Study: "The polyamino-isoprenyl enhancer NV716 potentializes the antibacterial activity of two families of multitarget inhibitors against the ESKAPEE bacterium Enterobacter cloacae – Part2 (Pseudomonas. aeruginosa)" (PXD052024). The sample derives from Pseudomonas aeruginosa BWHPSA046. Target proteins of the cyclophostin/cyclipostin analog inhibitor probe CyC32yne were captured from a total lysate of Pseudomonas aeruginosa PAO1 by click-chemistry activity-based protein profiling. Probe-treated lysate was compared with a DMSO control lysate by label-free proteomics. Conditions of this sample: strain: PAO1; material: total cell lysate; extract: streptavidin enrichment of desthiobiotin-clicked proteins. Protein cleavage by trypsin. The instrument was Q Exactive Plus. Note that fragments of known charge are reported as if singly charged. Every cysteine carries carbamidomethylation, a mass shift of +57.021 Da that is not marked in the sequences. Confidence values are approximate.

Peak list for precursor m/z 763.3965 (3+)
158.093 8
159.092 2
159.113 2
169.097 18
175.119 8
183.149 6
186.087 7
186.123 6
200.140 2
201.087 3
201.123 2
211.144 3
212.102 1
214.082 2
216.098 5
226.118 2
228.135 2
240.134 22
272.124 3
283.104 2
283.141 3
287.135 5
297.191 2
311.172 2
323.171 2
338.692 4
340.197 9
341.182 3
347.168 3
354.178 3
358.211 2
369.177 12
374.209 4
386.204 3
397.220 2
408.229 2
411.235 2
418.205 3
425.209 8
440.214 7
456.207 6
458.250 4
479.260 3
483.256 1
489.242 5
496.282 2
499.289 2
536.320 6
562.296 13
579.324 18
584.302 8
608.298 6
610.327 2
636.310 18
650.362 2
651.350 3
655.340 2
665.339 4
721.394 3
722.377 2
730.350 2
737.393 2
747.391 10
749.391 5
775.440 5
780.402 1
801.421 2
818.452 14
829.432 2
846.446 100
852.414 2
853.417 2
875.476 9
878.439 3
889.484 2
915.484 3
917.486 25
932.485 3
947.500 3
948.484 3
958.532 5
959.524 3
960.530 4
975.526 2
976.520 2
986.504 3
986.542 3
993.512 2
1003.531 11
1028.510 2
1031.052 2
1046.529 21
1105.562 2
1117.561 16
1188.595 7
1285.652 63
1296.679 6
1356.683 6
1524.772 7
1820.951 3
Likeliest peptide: not identified